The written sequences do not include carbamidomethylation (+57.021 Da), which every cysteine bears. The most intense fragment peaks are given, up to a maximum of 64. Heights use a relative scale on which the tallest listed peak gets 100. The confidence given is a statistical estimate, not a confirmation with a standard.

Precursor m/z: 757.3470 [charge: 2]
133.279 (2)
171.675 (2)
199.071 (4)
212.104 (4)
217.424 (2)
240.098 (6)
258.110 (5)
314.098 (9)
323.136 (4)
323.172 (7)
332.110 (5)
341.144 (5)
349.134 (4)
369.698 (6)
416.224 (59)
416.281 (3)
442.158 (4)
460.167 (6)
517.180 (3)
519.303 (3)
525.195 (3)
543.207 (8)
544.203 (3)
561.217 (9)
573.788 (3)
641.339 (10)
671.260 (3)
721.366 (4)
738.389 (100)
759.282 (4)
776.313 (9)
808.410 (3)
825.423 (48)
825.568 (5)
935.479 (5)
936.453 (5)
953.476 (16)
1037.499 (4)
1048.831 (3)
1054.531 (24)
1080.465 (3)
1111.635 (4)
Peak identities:
416.224  y4+
641.339  y6+
738.389  y7+
369.698  y7++
825.423  y8+
953.476  y9+
1054.531  y10+
332.110  b3+
460.167  b4+
561.217  b5+
776.313  b7+
721.366  y7-NH3+
935.479  y9-H2O+
936.453  y9-NH3+
1037.499  y10-NH3+
314.098  b3-H2O+
442.158  b4-H2O+
543.207  b5-H2O+
671.260  b6-H2O+
759.282  b7-NH3+
1080.465  b10-H2O+
240.098  internal EQ-H2O
258.110  internal EQ
323.172  internal PPQ
What it could be: {"DSEQTQSPPQPGSR": "firm"}
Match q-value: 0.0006
Protein match: Gremlin-1 (Grem1, O70326)
Protein positions: 43-56
Species: Mus musculus
Residues whose order the peaks leave open: D1-E3, P9-Q10, P11-R14

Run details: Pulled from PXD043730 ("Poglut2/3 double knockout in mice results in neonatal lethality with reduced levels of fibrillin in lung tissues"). Material from Mus musculus was analysed. Proteolysis: trypsin. Acquisition: HCD on Q Exactive.